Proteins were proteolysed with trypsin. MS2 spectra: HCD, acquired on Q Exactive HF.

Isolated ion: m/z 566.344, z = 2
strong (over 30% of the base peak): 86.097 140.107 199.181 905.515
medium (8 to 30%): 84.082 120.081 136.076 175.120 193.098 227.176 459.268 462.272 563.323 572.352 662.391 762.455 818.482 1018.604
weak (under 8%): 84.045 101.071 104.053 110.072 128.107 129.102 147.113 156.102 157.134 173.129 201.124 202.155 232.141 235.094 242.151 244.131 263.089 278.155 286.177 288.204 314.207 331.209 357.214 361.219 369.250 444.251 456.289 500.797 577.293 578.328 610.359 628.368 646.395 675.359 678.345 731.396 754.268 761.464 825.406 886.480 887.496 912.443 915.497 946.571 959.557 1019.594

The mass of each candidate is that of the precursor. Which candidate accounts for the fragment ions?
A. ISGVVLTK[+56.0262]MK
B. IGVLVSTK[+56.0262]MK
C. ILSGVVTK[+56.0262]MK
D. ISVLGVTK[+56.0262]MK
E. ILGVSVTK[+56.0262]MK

Choose C, ILSGVVTK[+56.0262]MK.

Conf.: probable
Fragment matches: {"Imm-K-NH3": 84.082, "Imm-L/I": 86.097, "Imm-M": 104.053, "y(1)-H2O": 129.102, "y(1)": 147.113, "internal-LS-CO": 173.129, "a(2)": 199.181, "internal-LS": 201.124, "b(2)": 227.176, "internal-SGV": 244.131, "y(2)": 278.155, "internal-TK[+56.0262]": 286.177, "b(3)": 314.207, "internal-LSGV": 357.214, "y(8)-H2O^2": 444.251, "y(3)": 462.272, "y(9)-H2O^2": 500.797, "y(4)": 563.323, "y(5)": 662.391, "y(6)": 761.464, "y(7)": 818.482, "y(8)-H2O": 887.496, "y(8)": 905.515, "y(9)": 1018.604}